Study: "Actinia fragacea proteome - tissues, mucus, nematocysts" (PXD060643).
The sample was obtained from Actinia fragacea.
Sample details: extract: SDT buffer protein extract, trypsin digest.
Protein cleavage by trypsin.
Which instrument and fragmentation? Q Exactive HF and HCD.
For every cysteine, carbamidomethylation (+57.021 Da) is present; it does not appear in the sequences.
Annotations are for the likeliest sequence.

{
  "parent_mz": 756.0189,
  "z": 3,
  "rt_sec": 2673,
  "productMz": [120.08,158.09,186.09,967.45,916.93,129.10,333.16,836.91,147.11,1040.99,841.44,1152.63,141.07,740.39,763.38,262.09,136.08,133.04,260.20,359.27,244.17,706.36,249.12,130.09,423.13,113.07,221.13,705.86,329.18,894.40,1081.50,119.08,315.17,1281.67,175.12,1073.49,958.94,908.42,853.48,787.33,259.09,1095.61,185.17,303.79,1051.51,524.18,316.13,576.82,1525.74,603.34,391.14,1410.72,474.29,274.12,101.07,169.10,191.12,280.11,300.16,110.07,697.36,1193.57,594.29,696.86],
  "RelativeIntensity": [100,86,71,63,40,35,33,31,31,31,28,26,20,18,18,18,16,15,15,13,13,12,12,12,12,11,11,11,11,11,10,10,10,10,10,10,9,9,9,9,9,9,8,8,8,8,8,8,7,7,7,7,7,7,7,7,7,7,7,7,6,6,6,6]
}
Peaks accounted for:
ion	m/z
y1	147.11
y2	260.20
y3	359.27
y4	474.29
y5	603.34
y6	740.39
y7	853.48
y10	1095.61
y11	1152.63
y11 2+	576.82
y12	1281.67
y13	1410.72
y13 2+	705.86
y14	1525.74
y14 2+	763.38
y15 2+	836.91
y16 2+	916.93
y17 2+	967.45
y18 2+	1040.99
b2	186.09
b3	333.16
y1-H2O	129.10
y1-NH3	130.09
y13-H2O 2+	696.86
y16-NH3 2+	908.42
y17-NH3 2+	958.94
b3-NH3	316.13
a2	158.09
internal-FT-CO	221.13
internal-FT	249.12
internal-EE	259.09
internal-TC	262.09
internal-CFD	423.13
internal-TCFD	524.18
imm. H	110.07
imm. F	120.08
imm. C(cam)	133.04
y13-H2O 2+ M+1	697.36
y13 2+ M+1	706.36
Likeliest peptide: NAFTCFDEEGGGKIHEDVLK
Estimated confidence: 99%
Theoretical neutral mass: 2265.0372 Da; Precursor error: -1.0 ppm; Matched intensity: 77%; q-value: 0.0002; Measured neutral mass: 2265.035 Da; Residues whose order the peaks leave open: N1-A2, G11-K13